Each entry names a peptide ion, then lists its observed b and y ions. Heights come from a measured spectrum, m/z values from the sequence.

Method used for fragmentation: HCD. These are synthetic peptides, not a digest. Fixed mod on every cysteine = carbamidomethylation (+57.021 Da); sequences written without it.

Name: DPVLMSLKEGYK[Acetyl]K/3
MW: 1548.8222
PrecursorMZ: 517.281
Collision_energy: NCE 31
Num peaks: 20
147.113 14 y1
213.087 30 b2
312.155 26 b3
317.218 10 y2
397.724 14 y6 2+
425.239 6 b4
454.266 8 y7 2+
480.282 6 y3
497.782 48 y8 2+
537.303 26 y4
563.302 84 y9 2+
619.844 100 y10 2+
643.312 2 b6
666.346 38 y5
669.378 75 y11 2+
717.905 7 y12 2+
794.441 24 y6
907.525 10 y7
994.557 31 y8
1125.597 15 y9

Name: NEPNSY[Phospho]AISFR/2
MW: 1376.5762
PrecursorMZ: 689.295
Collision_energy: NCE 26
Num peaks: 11
175.119 1 y1
244.093 6 b2
322.187 1 y2
409.219 6 y3
522.303 2 y4
567.753 100 y9 2+
593.341 3 y5
836.370 2 y6
923.402 5 y7
1037.445 3 y8
1134.498 17 y9

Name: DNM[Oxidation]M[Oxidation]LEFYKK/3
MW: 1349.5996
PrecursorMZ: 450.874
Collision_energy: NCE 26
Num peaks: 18
147.113 33 y1
230.077 24 b2
275.208 20 y2
293.173 42 y4 2+
357.695 16 y5 2+
377.113 17 b3
414.237 28 y6 2+
438.271 31 y3
487.754 48 y7 2+
524.148 30 b4
561.272 100 y8 2+
585.340 62 y4
618.294 17 y9 2+
637.232 15 b5
714.382 21 y5
766.275 4 b6
827.466 10 y6
974.502 3 y7

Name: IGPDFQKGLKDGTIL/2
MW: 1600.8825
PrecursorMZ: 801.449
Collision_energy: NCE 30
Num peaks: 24
132.102 14 y1
171.113 27 b2
245.186 26 y2
383.193 23 b4
530.261 13 b5
600.325 22 b11 2+
610.356 11 y11 2+
628.835 21 b12 2+
646.377 31 y6
658.320 17 b6
679.359 72 b13 2+
716.396 83 y13 2+
735.901 72 b14 2+
744.906 100 y14 2+
759.461 14 y7
786.414 31 b7
816.483 48 y8
843.436 18 b8
944.578 33 y9
956.520 20 b9
1084.615 14 b10
1199.642 14 b11
1219.704 12 y11
1357.711 18 b13

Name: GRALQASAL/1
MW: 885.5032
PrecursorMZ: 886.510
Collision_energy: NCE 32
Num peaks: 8
214.130 100 b2
285.167 78 b3
398.251 89 b4
489.267 56 y5
526.310 78 b5
597.347 56 b6
684.379 67 b7
755.416 100 b8